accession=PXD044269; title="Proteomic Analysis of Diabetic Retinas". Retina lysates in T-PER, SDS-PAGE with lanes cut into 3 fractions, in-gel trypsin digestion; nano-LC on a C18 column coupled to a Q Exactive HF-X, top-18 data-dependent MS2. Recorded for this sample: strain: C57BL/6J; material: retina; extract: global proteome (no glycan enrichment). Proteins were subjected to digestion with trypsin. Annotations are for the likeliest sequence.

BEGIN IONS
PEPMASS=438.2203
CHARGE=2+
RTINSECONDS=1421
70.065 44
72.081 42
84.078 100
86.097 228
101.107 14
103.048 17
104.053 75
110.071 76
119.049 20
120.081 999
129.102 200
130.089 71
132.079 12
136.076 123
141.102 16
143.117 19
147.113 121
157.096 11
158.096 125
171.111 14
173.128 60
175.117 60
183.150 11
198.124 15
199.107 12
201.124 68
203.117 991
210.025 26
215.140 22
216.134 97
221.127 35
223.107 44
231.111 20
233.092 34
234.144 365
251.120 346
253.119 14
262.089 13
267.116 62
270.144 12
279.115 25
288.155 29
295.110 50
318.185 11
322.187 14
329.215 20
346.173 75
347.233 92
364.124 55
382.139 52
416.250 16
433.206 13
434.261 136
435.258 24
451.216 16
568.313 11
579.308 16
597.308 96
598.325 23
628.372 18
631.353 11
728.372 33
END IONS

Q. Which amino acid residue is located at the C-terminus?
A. K, lysine.

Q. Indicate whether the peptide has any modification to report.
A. No, none to report.

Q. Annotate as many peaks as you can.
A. [(147.113, "y1"), (234.144, "y2"), (347.233, "y3"), (434.261, "y4"), (728.372, "y6"), (279.115, "b2"), (129.102, "y1-H2O"), (130.089, "y1-NH3"), (216.134, "y2-H2O"), (329.215, "y3-H2O"), (416.250, "y4-H2O"), (579.308, "y5-H2O"), (251.120, "a2"), (173.128, "int(SL-CO)"), (201.124, "int(SL)"), (267.116, "int(MY-CO)"), (270.144, "int(SLS-H2O)"), (288.155, "int(SLS)"), (295.110, "int(MY)"), (451.216, "int(YSLS)"), (86.097, "imm. L/I"), (101.107, "imm. K"), (104.053, "imm. M"), (120.081, "imm. F"), (136.076, "imm. Y")]

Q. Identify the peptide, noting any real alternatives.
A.
* FMYSLSK - high, 99%

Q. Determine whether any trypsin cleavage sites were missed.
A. None.

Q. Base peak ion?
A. m/z 120.081 is imm. F: the immonium ion of phenylalanine.

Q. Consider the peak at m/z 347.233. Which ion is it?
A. m/z 347.233 corresponds to y3, i.e. the last 3 residues (LSK), charge 1+.